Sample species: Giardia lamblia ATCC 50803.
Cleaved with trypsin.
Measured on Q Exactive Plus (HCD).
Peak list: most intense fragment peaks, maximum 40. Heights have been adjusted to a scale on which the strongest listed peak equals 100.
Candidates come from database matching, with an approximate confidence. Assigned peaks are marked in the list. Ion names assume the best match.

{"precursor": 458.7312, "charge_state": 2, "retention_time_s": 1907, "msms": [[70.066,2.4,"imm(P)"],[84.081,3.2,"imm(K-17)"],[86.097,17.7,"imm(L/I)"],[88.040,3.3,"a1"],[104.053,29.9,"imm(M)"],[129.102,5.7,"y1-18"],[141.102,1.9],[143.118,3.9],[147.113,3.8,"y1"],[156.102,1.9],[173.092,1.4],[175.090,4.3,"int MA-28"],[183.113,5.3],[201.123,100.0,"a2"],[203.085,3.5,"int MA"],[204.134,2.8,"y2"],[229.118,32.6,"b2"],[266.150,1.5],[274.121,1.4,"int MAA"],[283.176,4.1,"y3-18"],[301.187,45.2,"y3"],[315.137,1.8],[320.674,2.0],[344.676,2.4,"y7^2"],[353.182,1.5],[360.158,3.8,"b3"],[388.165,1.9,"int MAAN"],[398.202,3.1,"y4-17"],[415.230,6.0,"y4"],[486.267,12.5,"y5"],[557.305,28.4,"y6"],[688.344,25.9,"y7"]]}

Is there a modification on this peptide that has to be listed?
No, nothing to report.

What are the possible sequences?
DLMAANPGK
Estimated confidence: very high, 99%
Could also be: none in contention

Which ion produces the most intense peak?
The ion a2 accounts for m/z 201.123: the first 2 residues (DL), charge 1+, minus CO.

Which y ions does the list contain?
y1, y2, y3, y4, y5, y6 and y7.